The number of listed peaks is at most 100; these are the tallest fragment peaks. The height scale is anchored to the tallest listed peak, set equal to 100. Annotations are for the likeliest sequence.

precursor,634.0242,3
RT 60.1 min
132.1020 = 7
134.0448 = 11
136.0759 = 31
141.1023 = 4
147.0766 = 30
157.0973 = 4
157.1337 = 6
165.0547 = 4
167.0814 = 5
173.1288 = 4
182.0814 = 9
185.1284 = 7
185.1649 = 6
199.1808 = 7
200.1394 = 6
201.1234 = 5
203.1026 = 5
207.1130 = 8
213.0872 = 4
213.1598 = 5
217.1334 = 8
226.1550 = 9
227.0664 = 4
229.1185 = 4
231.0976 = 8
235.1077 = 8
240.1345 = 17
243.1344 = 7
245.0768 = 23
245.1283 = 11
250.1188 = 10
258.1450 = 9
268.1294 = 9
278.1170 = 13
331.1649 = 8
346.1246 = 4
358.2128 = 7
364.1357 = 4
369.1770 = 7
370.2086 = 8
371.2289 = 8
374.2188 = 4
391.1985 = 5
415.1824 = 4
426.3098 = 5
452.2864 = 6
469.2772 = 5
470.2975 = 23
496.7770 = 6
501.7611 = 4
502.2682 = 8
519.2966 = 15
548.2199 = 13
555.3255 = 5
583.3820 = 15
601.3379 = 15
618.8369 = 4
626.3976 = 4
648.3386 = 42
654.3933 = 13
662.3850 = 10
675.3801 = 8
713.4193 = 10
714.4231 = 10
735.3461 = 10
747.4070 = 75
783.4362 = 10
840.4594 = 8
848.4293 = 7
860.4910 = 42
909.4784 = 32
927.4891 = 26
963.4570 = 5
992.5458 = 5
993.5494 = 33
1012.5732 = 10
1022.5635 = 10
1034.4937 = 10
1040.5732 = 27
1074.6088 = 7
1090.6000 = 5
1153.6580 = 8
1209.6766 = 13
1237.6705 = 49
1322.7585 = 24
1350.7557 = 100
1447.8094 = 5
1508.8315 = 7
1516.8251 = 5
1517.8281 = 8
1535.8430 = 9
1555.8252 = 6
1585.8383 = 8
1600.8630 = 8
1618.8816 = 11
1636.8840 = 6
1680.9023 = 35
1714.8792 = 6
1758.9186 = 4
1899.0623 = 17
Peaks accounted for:
y6	747.4070
y7	860.4910
y5	648.3386
b10-H2O	909.4784
y1	147.0766
b11	1040.5732
b10	927.4891
int. IVEK	470.2975
int. GSL-H2O	240.1345
y4	519.2966
y2	278.1170
b7	654.3933
b11-H2O	1022.5635
a11	1012.5732
b8	783.4362
int. GSL	258.1450
b9	840.4594
y4-NH3	502.2682
int. EKI	371.2289
b12	1153.6580
b2	185.1284
a2	157.1337
b6	555.3255
y3	391.1985
a7	626.3976
Hits:
#1 IAKNAGVEGSLIVEKIMQ [99%]
Error: +0.4 ppm; Matched intensity: 36%
Another precursor seems to contribute: YAADIFYSRY, charge 2, m/z 634.80; its peaks: y1 182.0814, b2 235.1077, y5 735.3461, y6 848.4293, y7 963.4570, y8 1034.4937

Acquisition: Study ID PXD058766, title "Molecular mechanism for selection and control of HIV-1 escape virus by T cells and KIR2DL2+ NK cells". Species in the dataset: Homo sapiens and Human immunodeficiency virus 1. Digestion protocol: none (no protease). The data come from Q Exactive HF.